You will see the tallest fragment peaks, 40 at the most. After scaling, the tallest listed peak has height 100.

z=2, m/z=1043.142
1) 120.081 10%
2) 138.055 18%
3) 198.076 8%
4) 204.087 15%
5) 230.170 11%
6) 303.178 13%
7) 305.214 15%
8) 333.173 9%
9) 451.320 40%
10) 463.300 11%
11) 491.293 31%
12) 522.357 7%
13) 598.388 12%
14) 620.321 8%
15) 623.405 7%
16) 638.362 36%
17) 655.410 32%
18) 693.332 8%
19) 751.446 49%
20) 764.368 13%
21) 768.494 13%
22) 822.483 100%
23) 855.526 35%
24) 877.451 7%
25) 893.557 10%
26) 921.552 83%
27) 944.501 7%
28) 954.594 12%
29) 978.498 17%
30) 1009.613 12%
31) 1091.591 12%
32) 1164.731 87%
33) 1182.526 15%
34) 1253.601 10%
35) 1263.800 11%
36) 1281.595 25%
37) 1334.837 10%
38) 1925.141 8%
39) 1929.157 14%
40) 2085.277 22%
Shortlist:
1) [TMTpro]-WFLAVPLVSLGFK[TMTpro] | 0.99
Modifications: a TMTpro tag on the N-terminus and a TMTpro tag on K13
Monoisotopic mass: 2084.2683 Da
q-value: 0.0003
Observed mass: 2084.269 Da
Interpreted peaks:
1) 120.081 10% Imm-F
2) 138.055 18% unknown
3) 198.076 8% unknown
4) 204.087 15% unknown
5) 230.170 11% unknown
6) 303.178 13% unknown
7) 305.214 15% intact tag
8) 333.173 9% unknown
9) 451.320 40% y1
10) 463.300 11% a1
11) 491.293 31% b1
12) 522.357 7% unknown
13) 598.388 12% y2
14) 620.321 8% unknown
15) 623.405 7% unknown
16) 638.362 36% b2
17) 655.410 32% y3
18) 693.332 8% unknown
19) 751.446 49% b3
20) 764.368 13% unknown
21) 768.494 13% y4
22) 822.483 100% b4
23) 855.526 35% y5
24) 877.451 7% unknown
25) 893.557 10% a5
26) 921.552 83% b5
27) 944.501 7% unknown
28) 954.594 12% y6
29) 978.498 17% unknown
30) 1009.613 12% unknown
31) 1091.591 12% unknown
32) 1164.731 87% y8
33) 1182.526 15% unknown
34) 1253.601 10% unknown
35) 1263.800 11% y9
36) 1281.595 25% unknown
37) 1334.837 10% y10
38) 1925.141 8% unknown
39) 1929.157 14% unknown
40) 2085.277 22% p

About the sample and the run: This sample is of Rattus norvegicus origin. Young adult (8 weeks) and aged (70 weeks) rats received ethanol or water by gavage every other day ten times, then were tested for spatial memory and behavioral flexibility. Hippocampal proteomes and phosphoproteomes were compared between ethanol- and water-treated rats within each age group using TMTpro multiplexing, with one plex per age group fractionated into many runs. Cleavage enzyme: trypsin. Spectrometer: Q Exactive HF.